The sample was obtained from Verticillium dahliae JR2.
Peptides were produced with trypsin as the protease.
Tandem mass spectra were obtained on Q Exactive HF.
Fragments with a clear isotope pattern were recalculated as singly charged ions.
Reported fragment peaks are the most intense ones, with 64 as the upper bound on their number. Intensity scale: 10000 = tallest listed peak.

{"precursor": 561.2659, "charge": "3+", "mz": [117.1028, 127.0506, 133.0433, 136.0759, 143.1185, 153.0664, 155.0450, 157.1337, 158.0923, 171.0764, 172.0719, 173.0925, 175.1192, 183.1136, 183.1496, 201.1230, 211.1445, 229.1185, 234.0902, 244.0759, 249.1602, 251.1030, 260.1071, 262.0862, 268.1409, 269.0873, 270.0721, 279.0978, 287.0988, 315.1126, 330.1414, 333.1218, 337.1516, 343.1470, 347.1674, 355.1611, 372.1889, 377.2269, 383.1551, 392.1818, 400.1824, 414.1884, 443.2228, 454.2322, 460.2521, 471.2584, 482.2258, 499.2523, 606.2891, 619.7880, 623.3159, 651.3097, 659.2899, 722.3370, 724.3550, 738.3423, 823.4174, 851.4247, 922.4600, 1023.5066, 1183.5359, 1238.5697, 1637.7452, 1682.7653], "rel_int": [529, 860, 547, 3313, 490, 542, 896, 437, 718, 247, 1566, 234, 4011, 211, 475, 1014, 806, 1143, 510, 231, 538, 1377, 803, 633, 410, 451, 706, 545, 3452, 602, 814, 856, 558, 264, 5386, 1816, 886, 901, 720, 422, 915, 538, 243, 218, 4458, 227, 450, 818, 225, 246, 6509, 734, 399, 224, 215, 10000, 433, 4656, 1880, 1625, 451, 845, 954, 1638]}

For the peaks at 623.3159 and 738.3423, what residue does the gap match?
Difference 115.0264, in line with aspartate (D) (residue mass 115.0269).

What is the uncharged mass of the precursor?
Taking the proton mass 1.00728 off the m/z and then multiplying by 3 gives 1680.776 Da.

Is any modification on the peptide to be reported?
Yes, specifically carbamidomethylation on C6.

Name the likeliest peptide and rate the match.
* GNDIVC(cam)TAIDYLGDR (prob. 0.99)

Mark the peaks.
738.3423 y6
623.3159 y5
347.1674 y3
851.4247 y7
460.2521 y4
175.1192 y1
287.0988 b3
136.0759 Y immonium
922.4600 y8
1023.5066 y9
172.0719 b2
251.1030 DY-CO internal
229.1185 DI internal
201.1230 DI-CO internal
400.1824 b4
155.0450 b2-NH3
372.1889 a4
333.1218 C(cam)TA internal
499.2523 b5
330.1414 y3-NH3
260.1071 VC(cam) internal
383.1551 b4-NH3
158.0923 y1-NH3
270.0721 b3-NH3
262.0862 C(cam)T internal
315.1126 C(cam)TA-H2O internal
133.0433 C(cam) immonium
279.0978 DY internal
234.0902 C(cam)T-CO internal
269.0873 b3-H2O
1183.5359 y10
482.2258 b5-NH3
392.1818 IDY internal
443.2228 y4-NH3
173.0925 TA internal
244.0759 C(cam)T-H2O internal
471.2584 a5
606.2891 y5-NH3